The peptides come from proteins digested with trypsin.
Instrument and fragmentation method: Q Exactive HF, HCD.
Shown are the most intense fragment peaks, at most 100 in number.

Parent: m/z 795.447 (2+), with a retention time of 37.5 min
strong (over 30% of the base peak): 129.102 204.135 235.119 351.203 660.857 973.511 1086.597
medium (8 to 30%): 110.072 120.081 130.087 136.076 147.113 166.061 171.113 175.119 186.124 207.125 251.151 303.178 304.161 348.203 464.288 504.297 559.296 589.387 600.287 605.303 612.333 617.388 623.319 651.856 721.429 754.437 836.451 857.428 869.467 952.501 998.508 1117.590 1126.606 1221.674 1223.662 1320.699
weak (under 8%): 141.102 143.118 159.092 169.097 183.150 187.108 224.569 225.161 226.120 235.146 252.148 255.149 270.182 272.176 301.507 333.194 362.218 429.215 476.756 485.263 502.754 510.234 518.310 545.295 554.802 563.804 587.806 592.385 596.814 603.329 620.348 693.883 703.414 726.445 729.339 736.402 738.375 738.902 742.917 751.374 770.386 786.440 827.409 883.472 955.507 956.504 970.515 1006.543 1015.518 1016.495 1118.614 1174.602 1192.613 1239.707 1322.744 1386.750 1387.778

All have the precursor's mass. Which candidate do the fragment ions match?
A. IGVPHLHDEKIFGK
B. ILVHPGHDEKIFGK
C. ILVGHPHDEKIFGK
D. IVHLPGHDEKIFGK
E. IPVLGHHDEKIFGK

A, sequence IGVPHLHDEKIFGK.

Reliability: 99%
Ions assigned:
m/z 110.072: H immonium
m/z 120.081: F immonium
m/z 129.102: y1-H2O
m/z 130.087: y1-NH3
m/z 143.118: a2
m/z 147.113: y1
m/z 171.113: b2
m/z 186.124: y2-H2O
m/z 187.108: y2-NH3
m/z 204.135: y2
m/z 207.125: PH-CO internal
m/z 235.119: PH internal
m/z 251.151: HL internal
m/z 270.182: b3
m/z 333.194: y3-H2O
m/z 348.203: PHL internal
m/z 351.203: y3
m/z 464.288: y4
m/z 485.263: PHLH internal
m/z 504.297: b5
m/z 510.234: HDEK internal
m/z 554.802: b10-H2O 2+
m/z 563.804: b10 2+
m/z 592.385: y5
m/z 600.287: PHLHD internal
m/z 603.329: y10-H2O 2+
m/z 612.333: y10 2+
m/z 620.348: b11 2+
m/z 651.856: y11-H2O 2+
m/z 660.857: y11 2+
m/z 693.883: b12 2+
m/z 703.414: y6-H2O
m/z 721.429: y6
m/z 726.445: a7
m/z 738.902: y13 2+
m/z 754.437: b7
m/z 786.440: parent-H2O 2+
m/z 836.451: y7
m/z 869.467: b8
m/z 955.507: y8-H2O
m/z 956.504: y8-H2O isotope
m/z 970.515: a9
m/z 973.511: y8
m/z 998.508: b9
m/z 1086.597: y9
m/z 1126.606: b10
m/z 1221.674: b11-H2O
m/z 1223.662: y10
m/z 1320.699: y11
m/z 1386.750: b12